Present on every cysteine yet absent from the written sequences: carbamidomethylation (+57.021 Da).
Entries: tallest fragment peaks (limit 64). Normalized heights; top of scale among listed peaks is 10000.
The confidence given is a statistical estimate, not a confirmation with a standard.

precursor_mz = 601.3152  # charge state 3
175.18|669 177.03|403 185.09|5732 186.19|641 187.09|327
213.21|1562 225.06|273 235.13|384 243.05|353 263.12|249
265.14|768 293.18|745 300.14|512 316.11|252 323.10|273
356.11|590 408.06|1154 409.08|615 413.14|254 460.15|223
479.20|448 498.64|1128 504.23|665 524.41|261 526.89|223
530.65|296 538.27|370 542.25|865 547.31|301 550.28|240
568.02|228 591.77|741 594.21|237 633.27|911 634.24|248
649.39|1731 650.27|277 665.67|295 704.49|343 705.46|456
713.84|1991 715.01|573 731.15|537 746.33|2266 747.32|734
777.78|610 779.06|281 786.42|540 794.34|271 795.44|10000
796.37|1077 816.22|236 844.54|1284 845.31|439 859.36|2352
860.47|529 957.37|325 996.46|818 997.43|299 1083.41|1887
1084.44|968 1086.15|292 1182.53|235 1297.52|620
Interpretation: LVYEDVSHLLETIDR - 0.99
Modified residues: none
Matched intensity: 67%
Backbone bonds with an ion: 11 of 14
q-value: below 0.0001
Protein: Ribonuclease R (rnr, D6GTG6)
Position in protein: 366-380
Species: Filifactor alocis
Residues whose order the peaks leave open: L1-V2, T12-D14
Peak identities: [(175.18, "y1+"), (504.23, "y4+"), (633.27, "y5+"), (746.33, "y6+"), (859.36, "y7+"), (996.46, "y8+"), (498.64, "y8++"), (1083.41, "y9+"), (542.25, "y9++"), (1182.53, "y10+"), (591.77, "y10++"), (1297.52, "y11+"), (649.39, "y11++"), (713.84, "y12++"), (795.44, "y13++"), (213.21, "b2+"), (185.09, "a2+"), (634.24, "y5+ iso1"), (747.32, "y6+ iso1"), (860.47, "y7+ iso1"), (997.43, "y8+ iso1"), (1084.44, "y9+ iso1")]

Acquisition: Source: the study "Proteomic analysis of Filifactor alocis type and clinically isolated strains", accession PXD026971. Species sampled: Filifactor alocis. The study compares the whole proteomes of a Filifactor alocis reference strain and nine clinical oral isolates by label-free quantification, in triplicate cultures per strain. Strains carrying the RTX toxin gene ftxA are compared with strains lacking it. Experimental condition: material: cells; medium: fastidious anaerobe agar; time: 3 days; extract: tryptic digest (PreOmics iST). Digestion of the proteins employed trypsin. Fragmentation by HCD; spectra measured on Orbitrap Fusion. Fragment m/z values are accurate only to about 0.5.